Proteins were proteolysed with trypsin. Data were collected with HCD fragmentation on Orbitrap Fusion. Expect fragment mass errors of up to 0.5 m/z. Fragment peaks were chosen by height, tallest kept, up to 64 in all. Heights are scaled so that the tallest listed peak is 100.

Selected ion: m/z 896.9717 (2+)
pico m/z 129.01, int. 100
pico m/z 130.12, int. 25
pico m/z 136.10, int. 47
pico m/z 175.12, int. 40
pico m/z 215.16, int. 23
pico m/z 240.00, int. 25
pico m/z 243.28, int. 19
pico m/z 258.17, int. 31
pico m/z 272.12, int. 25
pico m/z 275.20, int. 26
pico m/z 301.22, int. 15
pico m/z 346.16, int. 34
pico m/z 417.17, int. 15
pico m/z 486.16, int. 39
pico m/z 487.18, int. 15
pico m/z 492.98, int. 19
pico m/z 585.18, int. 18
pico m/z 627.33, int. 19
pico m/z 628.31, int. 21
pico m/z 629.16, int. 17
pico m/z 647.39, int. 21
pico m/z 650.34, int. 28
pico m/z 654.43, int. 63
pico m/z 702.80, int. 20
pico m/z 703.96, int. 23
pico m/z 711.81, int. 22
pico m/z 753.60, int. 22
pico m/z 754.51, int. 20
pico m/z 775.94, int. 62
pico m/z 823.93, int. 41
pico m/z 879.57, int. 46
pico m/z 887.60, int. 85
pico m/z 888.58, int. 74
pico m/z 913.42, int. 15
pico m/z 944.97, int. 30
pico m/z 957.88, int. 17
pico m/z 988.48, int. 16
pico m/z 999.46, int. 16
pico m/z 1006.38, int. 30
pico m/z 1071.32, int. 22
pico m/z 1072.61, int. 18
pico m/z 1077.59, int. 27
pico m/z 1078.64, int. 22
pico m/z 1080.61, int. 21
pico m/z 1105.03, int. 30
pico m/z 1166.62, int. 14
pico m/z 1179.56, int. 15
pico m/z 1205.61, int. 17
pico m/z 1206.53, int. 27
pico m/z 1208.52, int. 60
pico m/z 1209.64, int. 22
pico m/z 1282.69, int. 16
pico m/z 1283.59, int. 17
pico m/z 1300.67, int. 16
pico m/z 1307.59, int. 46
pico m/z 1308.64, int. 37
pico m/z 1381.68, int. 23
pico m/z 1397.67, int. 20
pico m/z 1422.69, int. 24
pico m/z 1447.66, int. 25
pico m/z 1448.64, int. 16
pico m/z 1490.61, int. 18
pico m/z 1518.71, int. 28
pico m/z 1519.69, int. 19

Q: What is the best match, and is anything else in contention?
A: LEKDVMAQRQTFAQK
Conf.: 99%

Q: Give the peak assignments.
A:
275.20 y2
346.16 y3
1006.38 y8
1077.59 y9
1208.52 y10
1307.59 y11
654.43 y11^2
1422.69 y12
711.81 y12^2
775.94 y13^2
486.16 b4
585.18 b5
1300.67 b11
1447.66 b12
1518.71 b13
823.93 b14^2
129.01 y1-H2O
988.48 y8-H2O
702.80 y12-H2O^2
1282.69 b11-H2O
1283.59 b11-NH3
215.16 a2
887.60 p-H2O^2
487.18 b4 13C
1078.64 y9 13C
1209.64 y10 13C
1308.64 y11 13C
1448.64 b12 13C
1519.69 b13 13C

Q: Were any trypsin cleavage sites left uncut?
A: 2 altogether: after K3 and R9.